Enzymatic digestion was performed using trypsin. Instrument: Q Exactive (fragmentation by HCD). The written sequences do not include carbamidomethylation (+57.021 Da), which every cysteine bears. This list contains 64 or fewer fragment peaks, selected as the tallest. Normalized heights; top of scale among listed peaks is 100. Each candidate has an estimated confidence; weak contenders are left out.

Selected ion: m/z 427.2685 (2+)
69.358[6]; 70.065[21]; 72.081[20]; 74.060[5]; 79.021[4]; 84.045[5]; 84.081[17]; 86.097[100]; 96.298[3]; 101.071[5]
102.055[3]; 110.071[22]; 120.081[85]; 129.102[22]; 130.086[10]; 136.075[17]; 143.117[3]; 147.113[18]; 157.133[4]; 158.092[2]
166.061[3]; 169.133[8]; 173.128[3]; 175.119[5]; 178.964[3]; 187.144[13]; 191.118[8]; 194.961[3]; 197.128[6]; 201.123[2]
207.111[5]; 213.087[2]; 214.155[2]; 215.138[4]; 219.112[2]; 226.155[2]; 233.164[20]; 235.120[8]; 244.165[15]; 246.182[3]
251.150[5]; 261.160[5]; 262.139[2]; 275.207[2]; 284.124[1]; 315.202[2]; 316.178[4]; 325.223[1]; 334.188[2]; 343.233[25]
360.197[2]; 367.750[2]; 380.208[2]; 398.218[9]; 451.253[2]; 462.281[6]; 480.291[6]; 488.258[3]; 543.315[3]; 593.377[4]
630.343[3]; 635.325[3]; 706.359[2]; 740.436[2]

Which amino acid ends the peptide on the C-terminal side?
The residue is lysine (K).

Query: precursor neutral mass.
A neutral mass of 852.522 Da follows from (m/z − 1.00728) × 2.

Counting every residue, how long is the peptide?
Residues: 7.

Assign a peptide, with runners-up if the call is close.
- LFIHPVK [99%]

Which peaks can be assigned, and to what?
147.113 = y1 | 246.182 = y2 | 343.233 = y3 | 480.291 = y4 | 593.377 = y5 | 261.160 = b2 | 129.102 = y1-H2O | 130.086 = y1-NH3 | 325.223 = y3-H2O | 462.281 = y4-H2O | 233.164 = a2 | 169.133 = int. PV-CO | 197.128 = int. PV | 235.120 = int. HP | 251.150 = int. IH | 334.188 = int. HPV | 398.218 = int. FIH | 70.065 = immonium P | 72.081 = immonium V | 84.081 = immonium K-NH3 | 86.097 = immonium L/I | 110.071 = immonium H | 120.081 = immonium F

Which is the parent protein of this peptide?
Uncharacterized protein YcbX (ycbX, P75863), residues 7 to 13.

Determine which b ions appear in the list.
b2.

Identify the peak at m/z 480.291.
m/z 480.291 is labelled y4, which refers to the last 4 residues (HPVK), charge 1+.

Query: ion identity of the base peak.
The signal at m/z 86.097 corresponds to immonium L/I, namely the immonium ion of leucine or isoleucine.